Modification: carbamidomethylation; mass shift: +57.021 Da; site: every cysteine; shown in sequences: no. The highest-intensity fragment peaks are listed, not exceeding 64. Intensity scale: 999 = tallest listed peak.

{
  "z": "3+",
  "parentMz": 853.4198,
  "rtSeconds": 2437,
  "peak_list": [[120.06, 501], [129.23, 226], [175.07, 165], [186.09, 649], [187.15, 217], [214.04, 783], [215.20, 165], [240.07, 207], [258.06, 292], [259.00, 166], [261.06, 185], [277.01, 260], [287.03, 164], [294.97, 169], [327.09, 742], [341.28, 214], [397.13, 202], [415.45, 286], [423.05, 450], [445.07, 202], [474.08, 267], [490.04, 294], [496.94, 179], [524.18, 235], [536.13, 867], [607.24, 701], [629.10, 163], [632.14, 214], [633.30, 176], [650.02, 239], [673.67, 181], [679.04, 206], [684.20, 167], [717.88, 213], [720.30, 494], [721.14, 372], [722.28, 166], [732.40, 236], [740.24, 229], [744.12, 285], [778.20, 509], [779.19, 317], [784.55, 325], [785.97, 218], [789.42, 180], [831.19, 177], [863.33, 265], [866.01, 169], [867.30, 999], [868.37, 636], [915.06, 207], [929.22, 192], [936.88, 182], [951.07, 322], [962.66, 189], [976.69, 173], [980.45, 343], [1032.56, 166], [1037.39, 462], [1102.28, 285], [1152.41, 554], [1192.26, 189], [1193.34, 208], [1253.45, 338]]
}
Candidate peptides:
* NVLYCQPDSDLTDGIFLALFEK (0.99)
Modifications: only the fixed ones
Calculated monoisotopic mass: 2557.2410 Da
Error: -1.4 ppm
Backbone bonds with an ion: 16 of 21
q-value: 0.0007
Measured neutral mass: 2557.238 Da
Assignments: 120.06 Imm-F | 186.09 a2 | 214.04 b2 | 258.06 y2-H2O | 327.09 b3 | 423.05 y3 | 490.04 b4 | 536.13 y4 | 607.24 y5 | 632.14 b5-H2O | 650.02 b5 | 684.20 y12 2+ | 720.30 y6 | 732.40 y13-H2O 2+ | 778.20 b6 | 779.19 b6 M+1 | 784.55 y14 2+ | 867.30 y7 | 868.37 y7 M+1 | 980.45 y8 | 1037.39 y9 | 1152.41 y10 | 1192.26 b10 | 1253.45 y11

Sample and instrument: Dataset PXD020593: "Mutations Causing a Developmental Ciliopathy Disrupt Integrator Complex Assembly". The study covers Drosophila melanogaster and Homo sapiens. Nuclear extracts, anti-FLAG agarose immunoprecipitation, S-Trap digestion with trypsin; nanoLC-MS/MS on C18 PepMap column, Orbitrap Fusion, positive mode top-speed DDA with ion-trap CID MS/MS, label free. The sample: strain: S2. The digesting enzyme was trypsin. What were the spectra measured on? Orbitrap Fusion. Fragment tolerance: 0.5 m/z.